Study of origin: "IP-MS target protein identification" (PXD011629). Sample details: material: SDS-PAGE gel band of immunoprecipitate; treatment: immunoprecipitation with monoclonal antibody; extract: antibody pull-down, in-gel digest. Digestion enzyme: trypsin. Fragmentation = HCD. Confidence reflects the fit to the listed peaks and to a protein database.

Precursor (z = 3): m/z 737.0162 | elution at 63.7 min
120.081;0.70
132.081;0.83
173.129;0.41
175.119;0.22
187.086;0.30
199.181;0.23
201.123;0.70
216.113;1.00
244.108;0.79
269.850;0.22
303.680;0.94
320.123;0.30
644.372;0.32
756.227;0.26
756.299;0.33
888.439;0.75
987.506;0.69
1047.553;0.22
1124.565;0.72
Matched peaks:
  120.081 imm F
  175.119 y1
  216.113 a2
  244.108 b2
  320.123 int. DGF
  644.372 y6
  888.439 y8
  987.506 y9
  1124.565 y10
First choice: GWDGFVEFFHVEDLEGGIR - probable
Mods: none
Precursor error: -0.4 ppm
Bond coverage: 6 of 18
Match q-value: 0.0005
Protein: Induced myeloid leukemia cell differentiation protein Mcl-1 (MCL1, Q07820)
Residues: 311-329
Precursor neutral mass: 2208.027 Da
Residues the ladder does not order: G1-W2, D3-F9, E12-D13, L14-I18